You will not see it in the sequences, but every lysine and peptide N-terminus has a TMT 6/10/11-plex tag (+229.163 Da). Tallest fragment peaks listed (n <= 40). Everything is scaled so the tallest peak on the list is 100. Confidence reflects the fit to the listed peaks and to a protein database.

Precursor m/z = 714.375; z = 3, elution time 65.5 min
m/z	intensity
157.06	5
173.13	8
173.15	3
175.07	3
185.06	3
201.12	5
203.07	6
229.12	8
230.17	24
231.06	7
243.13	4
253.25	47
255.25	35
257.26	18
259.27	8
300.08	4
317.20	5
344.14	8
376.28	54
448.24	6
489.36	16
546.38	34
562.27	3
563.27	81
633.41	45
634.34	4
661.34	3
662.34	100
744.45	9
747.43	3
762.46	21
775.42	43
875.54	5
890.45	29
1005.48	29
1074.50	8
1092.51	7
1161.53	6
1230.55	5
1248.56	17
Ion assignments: {"376.28": "y1 +K", "489.36": "y2 +I", "546.38": "y3 +G", "633.41": "y4 +S", "762.46": "y5 +E", "875.54": "y6 +L", "317.20": "b1 +S", "448.24": "b2 +M", "563.27": "b3 +D", "662.34": "b4 +V", "775.42": "b5 +L", "890.45": "b6 +D", "1005.48": "b7 +D", "1092.51": "b8 +S", "744.45": "y5-18", "1074.50": "b8-18", "1161.53": "b9-18", "1248.56": "b10-18", "634.34": "a4", "747.43": "a5", "157.06": "int. SS-18", "173.13": "int. SL-28", "175.07": "int. SS", "185.06": "int. DS-18", "201.12": "int. SL", "203.07": "int. DS", "229.12": "int. LD", "231.06": "int. DD", "243.13": "int. LE", "344.14": "int. LDD", "230.17": "tag ion"}
Peptide: SMDVLDDSSSLESGIK, 99%
Modified residues: only the fixed ones
Calculated mass: 2140.0975 Da
Explained intensity: 83%
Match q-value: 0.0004
Source protein: Uncharacterized protein (KIW84_032929, A0A9D4XYV0)
Taxon: Pisum sativum
Precursor neutral mass: 2140.103 Da

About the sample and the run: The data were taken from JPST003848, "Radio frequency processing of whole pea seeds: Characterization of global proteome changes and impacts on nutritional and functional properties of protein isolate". Biological source: Lathyrus oleraceus subsp. oleraceus. Proteins were proteolysed with trypsin. Instrument used: Q Exactive.